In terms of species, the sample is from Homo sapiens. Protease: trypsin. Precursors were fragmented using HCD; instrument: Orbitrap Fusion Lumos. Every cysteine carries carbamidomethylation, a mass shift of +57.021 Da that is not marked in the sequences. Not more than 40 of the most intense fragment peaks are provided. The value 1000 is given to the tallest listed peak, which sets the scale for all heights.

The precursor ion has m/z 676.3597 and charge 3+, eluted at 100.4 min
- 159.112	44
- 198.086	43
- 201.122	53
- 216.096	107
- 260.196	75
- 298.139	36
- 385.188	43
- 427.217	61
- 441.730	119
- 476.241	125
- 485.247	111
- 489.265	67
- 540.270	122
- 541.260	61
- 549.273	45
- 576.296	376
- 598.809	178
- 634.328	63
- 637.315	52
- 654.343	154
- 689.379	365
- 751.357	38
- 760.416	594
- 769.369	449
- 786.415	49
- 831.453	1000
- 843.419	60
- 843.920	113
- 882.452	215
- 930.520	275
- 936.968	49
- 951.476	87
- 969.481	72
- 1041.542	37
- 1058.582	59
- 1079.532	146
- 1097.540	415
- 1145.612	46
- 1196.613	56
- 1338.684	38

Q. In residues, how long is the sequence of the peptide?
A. Residues: 19.

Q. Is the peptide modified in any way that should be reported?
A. No modifications to list.

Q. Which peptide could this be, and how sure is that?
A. PSLENLDLSQVAAISNDLK
P(correct): 99%
Runners-up: nothing close

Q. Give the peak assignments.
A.
* 198.09 = internal SQ-18
* 201.12 = internal SL
* 216.10 = internal SQ
* 260.20 = y2
* 427.22 = b4
* 489.27 = y4
* 541.26 = b5
* 576.30 = y5
* 637.32 = b6-17
* 654.34 = b6
* 689.38 = y6
* 751.36 = b7-18
* 760.42 = y7
* 769.37 = b7
* 831.45 = y8
* 882.45 = b8
* 930.52 = y9
* 951.48 = b9-18
* 969.48 = b9
* 1058.58 = y10
* 1079.53 = b10-18
* 1097.54 = b10
* 1145.61 = y11
* 1196.61 = b11
* 1338.68 = b13

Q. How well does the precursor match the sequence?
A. By calculation the m/z is 676.3600, which means an error of -0.5 ppm.

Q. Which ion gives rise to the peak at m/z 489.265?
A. The peak at m/z 489.265 comes from y4, that is, the last 4 residues (NDLK), charge 1+.

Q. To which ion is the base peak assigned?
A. The ion y8 gives the peak at m/z 831.453; it corresponds to the last 8 residues (AAISNDLK), charge 1+.